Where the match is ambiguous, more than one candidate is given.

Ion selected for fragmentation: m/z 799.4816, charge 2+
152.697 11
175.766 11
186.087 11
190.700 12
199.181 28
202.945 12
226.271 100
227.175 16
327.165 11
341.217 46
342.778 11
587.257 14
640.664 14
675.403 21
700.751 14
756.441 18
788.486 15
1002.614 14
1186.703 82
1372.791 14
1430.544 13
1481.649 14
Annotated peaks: y11 (1186.70) | b3 (341.22) | a2 (199.18) | y6 (675.40) | b2 (227.18) | y7 (788.49) | y9 (1002.61) | int. NA (186.09)
Plausible peptides:
* LLNAPSTLLTNLSLK (prob. 0.90)
Mods: none
Chemical formula: C72H128N18O22
Calculated monoisotopic mass: 1596.9451 Da
Explained intensity: 46%
Bond coverage: 6 of 14
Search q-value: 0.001
Source protein: DNA-directed RNA polymerase subunit (rpoC1, A0A218N8D6)
Species: Chlamydomonas reinhardtii
Precursor neutral mass: 1596.949 Da

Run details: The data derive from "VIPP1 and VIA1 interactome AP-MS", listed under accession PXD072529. Species in the dataset: Synechocystis sp. PCC 6803 and Chlamydomonas reinhardtii. Sample details: extract: co-immunoprecipitation eluate, in-gel trypsin digest. Protein digestion was performed with trypsin. Fragmentation | HCD.